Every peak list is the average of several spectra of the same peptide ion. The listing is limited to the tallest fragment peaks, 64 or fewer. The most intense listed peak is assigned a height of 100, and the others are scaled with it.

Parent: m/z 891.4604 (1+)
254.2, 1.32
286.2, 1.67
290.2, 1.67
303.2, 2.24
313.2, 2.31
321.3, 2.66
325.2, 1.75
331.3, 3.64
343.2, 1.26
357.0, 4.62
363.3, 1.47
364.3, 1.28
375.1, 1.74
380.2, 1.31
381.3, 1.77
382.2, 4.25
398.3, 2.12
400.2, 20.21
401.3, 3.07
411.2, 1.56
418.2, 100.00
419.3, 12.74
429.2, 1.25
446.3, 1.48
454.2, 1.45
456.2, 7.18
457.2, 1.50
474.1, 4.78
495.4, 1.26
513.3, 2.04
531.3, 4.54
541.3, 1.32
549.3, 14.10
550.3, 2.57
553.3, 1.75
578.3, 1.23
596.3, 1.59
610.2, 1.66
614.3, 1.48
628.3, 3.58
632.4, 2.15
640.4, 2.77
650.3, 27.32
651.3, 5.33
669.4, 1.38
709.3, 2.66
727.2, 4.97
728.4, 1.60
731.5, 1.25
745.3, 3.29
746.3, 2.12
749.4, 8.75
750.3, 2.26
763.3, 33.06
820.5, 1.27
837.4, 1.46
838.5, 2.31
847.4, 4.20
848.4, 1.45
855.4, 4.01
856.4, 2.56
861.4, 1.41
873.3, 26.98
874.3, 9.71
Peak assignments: 418.2: y4 | 549.3: y5 +M | 650.3: y6 +T | 749.4: y7 +V | 400.2: y4-H2O | 456.2: b5-H2O | 873.3: prec-H2O | 401.3: y4-H2O iso1 | 419.3: y4 iso1 | 457.2: b5-H2O iso1 | 550.3: y5 iso1 | 651.3: y6 iso1 | 750.3: y7 iso1
Potential peptides:
* AAVTMPSSK [0.99]
PTMs: none | Chemical formula: C37H66N10O13S | Theoretical neutral mass: 890.4532 Da | Source protein: Small ribosomal subunit protein uS8 (rpsH, P0A7W7) | Protein positions: 23-31 | Species: Escherichia coli | Order taken from the database: P6-K9

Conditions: Organism: Escherichia coli. The spectra were recorded with CID fragmentation. Fragment masses are of low resolution, good to about 0.5 m/z.